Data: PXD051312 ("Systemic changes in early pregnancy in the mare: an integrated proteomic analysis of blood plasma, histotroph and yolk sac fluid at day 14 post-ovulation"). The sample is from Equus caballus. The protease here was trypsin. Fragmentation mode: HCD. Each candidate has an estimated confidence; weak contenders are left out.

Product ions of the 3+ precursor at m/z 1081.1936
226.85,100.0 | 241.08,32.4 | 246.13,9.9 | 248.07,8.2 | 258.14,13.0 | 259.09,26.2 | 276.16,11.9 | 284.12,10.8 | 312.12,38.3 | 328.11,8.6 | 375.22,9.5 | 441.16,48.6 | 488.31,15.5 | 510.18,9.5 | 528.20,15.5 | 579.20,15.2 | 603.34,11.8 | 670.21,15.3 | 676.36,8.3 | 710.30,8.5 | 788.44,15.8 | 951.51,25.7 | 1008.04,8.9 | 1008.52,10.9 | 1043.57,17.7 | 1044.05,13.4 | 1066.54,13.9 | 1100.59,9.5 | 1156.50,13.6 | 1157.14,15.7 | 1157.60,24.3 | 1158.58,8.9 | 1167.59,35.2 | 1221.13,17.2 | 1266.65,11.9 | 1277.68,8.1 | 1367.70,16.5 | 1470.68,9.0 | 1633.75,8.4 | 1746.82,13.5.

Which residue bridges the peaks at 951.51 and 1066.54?
Gap of 115.03 observed, consistent with residue mass 115.03 for aspartate (D).

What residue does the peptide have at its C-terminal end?
K, that is, lysine.

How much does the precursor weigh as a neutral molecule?
The value is 3240.559 Da, the product of (m/z − 1.00728) and 3.

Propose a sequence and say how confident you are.
[Gln->pyro-Glu]-QAEESC[Carbamidomethyl]LQNLASRYLQTVTDYGKDLVEK
P(correct): 0.99

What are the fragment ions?
241.08	int EE-18
248.07	int SC[Carbamidomethyl]
258.14	y2-18
259.09	int EE
276.16	y2
284.12	a3
312.12	b3
375.22	y3
441.16	b4
488.31	y4
510.18	b5-18
528.20	b5
603.34	y5
670.21	b6-18
788.44	y7
951.51	y8
1008.04	y17^2+
1066.54	y9
1156.50	b10
1167.59	y10
1221.13	y21^2+
1266.65	y11
1277.68	y22^2+
1367.70	y12
1470.68	b13
1633.75	b14
1746.82	b15

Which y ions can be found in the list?
y2, y3, y4, y5, y7, y8, y9, y10, y11, y12, y17, y21 and y22.

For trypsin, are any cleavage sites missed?
The enzyme failed to cut after R13 and K23, giving a count of 2.

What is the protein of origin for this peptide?
Apolipoprotein A-II (APOA2, P83704), residues 1 to 28.

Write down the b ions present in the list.
b3, b4, b5, b10, b13, b14 and b15.